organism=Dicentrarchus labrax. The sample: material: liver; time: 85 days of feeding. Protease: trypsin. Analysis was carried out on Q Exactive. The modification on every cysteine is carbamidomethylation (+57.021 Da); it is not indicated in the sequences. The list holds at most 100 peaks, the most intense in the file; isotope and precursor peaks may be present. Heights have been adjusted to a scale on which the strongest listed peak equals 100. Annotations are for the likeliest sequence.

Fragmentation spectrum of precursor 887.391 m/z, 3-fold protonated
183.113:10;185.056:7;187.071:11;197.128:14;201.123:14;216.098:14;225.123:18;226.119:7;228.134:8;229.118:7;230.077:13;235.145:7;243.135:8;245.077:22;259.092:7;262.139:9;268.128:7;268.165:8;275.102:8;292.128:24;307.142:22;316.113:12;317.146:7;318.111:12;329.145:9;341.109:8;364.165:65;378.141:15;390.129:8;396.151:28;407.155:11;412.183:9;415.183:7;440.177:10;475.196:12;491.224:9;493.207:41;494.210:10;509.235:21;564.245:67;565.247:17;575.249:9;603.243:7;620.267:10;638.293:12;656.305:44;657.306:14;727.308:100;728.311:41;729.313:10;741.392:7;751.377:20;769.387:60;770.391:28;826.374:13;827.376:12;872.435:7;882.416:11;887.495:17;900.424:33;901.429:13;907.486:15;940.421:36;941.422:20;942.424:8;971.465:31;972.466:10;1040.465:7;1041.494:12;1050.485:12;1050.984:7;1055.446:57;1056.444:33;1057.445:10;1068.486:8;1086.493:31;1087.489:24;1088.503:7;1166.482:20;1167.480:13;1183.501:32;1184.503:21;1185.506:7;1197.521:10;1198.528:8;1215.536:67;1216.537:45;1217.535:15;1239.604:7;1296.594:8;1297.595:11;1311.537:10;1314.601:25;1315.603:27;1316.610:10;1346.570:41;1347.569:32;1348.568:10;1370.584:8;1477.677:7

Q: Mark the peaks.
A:
307.14  y(2) +CK
364.17  y(3) +G
493.21  y(4) +E
564.25  y(5) +A
727.31  y(6) +Y
826.37  y(7) +V
940.42  y(8) +N
1055.45  y(9) +D
1183.50  y(10) +Q
1346.57  y(11) +Y
259.09  b(2) +EE
396.15  b(3) +H
509.24  b(4) +L
656.31  b(5) +F
769.39  b(6) +L
900.42  b(7) +M
971.47  b(8) +A
1086.49  b(9) +D
1215.54  b(10) +E
1314.60  b(11) +V
1477.68  b(12) +Y
475.20  y(4)-H2O
1166.48  y(10)-NH3
378.14  b(3)-H2O
491.22  b(4)-H2O
638.29  b(5)-H2O
751.38  b(6)-H2O
882.42  b(7)-H2O
1068.49  b(9)-H2O
1197.52  b(10)-H2O
1296.59  b(11)-H2O
741.39  a(6)
872.44  a(7)
187.07  int. AD
201.12  int. EV-CO
229.12  int. EV
230.08  int. DN
245.08  int. DE
292.13  int. YQ
316.11  int. ADE
318.11  int. MAD
329.15  int. DNV
407.16  int. YQD
415.18  int. ADEV
494.21  y(4)+i
565.25  y(5)+i
657.31  b(5)+i
728.31  y(6)+i
729.31  y(6)+2i
770.39  b(6)+i
827.38  y(7)+i
901.43  b(7)+i
941.42  y(8)+i
942.42  y(8)+2i
972.47  b(8)+i
1056.44  y(9)+i
1057.45  y(9)+2i
1087.49  b(9)+i
1167.48  y(10)-NH3+i
1184.50  y(10)+i
1185.51  y(10)+2i
1198.53  b(10)-H2O+i
1216.54  b(10)+i
1217.54  b(10)+2i
1297.60  b(11)-H2O+i
1315.60  b(11)+i
1316.61  b(11)+2i
1347.57  y(11)+i
1348.57  y(11)+2i

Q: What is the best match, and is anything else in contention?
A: EEHLFLMADEVYQDNVYAEGCK
Posterior probability: 0.99

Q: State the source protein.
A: Alanine aminotransferase 1 (si:ch211-217a12.1, A0A8C4NQU9), residues 317 to 338; the same sequence is also encoded elsewhere (other genes: 1).